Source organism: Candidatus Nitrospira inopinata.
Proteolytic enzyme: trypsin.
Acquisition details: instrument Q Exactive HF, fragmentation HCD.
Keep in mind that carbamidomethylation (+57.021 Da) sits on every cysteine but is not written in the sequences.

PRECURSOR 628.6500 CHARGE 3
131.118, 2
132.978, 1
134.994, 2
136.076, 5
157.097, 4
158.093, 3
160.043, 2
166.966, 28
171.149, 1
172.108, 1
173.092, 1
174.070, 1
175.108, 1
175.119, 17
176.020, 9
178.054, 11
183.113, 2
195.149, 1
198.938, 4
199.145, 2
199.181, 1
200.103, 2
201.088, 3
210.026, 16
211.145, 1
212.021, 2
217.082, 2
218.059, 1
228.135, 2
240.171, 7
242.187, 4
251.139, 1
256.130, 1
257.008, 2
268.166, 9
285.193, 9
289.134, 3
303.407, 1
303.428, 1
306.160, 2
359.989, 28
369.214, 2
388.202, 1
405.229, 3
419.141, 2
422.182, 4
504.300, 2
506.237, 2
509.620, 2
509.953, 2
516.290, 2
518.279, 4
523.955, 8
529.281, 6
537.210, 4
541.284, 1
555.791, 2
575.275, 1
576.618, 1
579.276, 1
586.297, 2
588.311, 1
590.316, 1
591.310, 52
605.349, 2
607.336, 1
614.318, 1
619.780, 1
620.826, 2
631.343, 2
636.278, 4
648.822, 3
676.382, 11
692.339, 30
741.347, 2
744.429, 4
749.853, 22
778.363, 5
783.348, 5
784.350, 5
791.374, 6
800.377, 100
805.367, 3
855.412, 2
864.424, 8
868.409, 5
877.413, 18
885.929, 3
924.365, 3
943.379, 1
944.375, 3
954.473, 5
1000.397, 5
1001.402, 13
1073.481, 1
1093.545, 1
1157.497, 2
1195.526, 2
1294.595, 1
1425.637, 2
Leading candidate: [+43.0058]-LKTDSDARYDATVVMR (tentative); else LK[+43.0058]TDSDARYDATVVMR (doubtful)
These differ only in where the modification sits.
Protein: 3-isopropylmalate dehydratase large subunit (leuC, A0A0S4KPT5)
Protein positions: 266-281
Organism: Candidatus Nitrospira
Observed mass: 1882.928 Da
Assigned peaks, taking the likeliest candidate: y1 +R at 175.119, y2 +M at 306.160, y3 +V at 405.229, y4 +V at 504.300, y5 +T at 605.349, y6 +A at 676.382, y8 +YD at 954.473, y9(2+) +R at 555.791, y10(2+) +A at 591.310, y11(2+) +D at 648.822, y12(2+) +S at 692.339, y13(2+) +D at 749.853, y14(2+) +T at 800.377, y15(2+) +K at 864.424, y15(3+) at 576.618, b1 +[+43.0058]-L at 157.097, b2 +K at 285.193, b4(2+) +TD at 251.139, b15(2+) at 855.412, y1-NH3 at 158.093, y2-NH3 at 289.134, y3-NH3 at 388.202, y13-NH3(2+) at 741.347, y14-H2O(2+) at 791.374, b2-NH3 at 268.166, b3-NH3 at 369.214, int(VV-CO) at 171.149, int(AT) at 173.092, int(VV) at 199.145, int(TD) at 217.082, int(TDSD) at 419.141, int(DARY) at 506.237, Y immonium at 136.076